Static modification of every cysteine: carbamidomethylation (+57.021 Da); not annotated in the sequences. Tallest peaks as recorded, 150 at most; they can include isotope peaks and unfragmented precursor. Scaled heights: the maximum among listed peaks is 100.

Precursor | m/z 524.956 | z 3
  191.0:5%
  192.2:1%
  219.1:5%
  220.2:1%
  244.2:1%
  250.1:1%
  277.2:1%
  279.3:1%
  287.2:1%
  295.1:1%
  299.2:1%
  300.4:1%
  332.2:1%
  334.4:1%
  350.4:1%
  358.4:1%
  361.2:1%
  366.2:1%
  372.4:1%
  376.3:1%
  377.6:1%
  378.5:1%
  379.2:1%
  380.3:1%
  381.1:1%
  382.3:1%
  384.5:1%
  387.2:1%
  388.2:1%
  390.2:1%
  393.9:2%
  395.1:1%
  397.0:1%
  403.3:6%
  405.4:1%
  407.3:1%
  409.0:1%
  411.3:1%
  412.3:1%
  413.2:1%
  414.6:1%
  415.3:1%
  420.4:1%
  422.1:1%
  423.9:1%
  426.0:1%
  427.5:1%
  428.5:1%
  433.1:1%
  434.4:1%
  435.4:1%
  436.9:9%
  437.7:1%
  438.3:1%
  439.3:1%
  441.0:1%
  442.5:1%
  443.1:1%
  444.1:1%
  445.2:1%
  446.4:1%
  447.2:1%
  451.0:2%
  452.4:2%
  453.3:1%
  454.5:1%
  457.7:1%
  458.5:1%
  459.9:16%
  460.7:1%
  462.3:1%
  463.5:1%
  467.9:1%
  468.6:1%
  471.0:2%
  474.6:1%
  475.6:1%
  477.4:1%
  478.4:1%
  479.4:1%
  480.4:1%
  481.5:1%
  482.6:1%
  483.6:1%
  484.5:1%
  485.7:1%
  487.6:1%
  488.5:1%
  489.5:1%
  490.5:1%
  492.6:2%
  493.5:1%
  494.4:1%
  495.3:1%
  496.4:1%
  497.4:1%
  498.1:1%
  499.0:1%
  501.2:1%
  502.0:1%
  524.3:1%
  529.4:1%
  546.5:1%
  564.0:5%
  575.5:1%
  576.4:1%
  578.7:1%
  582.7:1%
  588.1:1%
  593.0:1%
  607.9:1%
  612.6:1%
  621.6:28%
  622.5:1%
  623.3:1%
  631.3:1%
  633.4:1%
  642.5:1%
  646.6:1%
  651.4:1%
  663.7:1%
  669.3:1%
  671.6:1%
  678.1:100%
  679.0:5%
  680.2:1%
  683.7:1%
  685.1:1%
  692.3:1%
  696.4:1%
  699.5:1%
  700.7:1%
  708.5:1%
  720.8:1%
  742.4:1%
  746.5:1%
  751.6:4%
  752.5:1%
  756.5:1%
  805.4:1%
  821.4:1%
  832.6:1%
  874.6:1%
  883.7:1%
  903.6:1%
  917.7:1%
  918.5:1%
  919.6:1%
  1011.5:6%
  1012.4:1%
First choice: AFIDWLQGLERPK, high, 90%
Modifications: none
Elemental formula: C74H113N19O19
Calculated mass: 1571.8460 Da
Backbone bonds with an ion: 5 of 12
Taxon: Mesomycoplasma hyopneumoniae
Observed mass: 1571.846 Da
Order not fixed by the main ion series: L6-K13
Peak labels: a2+ at 191.0, b2+ at 219.1, y11+++ at 452.4, y8++ at 471.0, y9++ at 564.0, y10++ at 621.6, y11++ at 678.1, y12++ at 751.6

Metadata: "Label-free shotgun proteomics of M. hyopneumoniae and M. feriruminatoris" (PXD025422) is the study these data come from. The study's record names Mesomycoplasma hyopneumoniae 232 and Mycoplasma feriruminatoris. Experimental condition: strain: 232; material: cells; medium: Hayflick medium without glucose with 0.5% sodium pyruvate; time: 48 h growth. The digesting enzyme was trypsin. The peptide ions were fragmented by CID; the mass spectrometer was LTQ Orbitrap Velos. Low-resolution MS/MS; allow 0.5 m/z on fragment masses.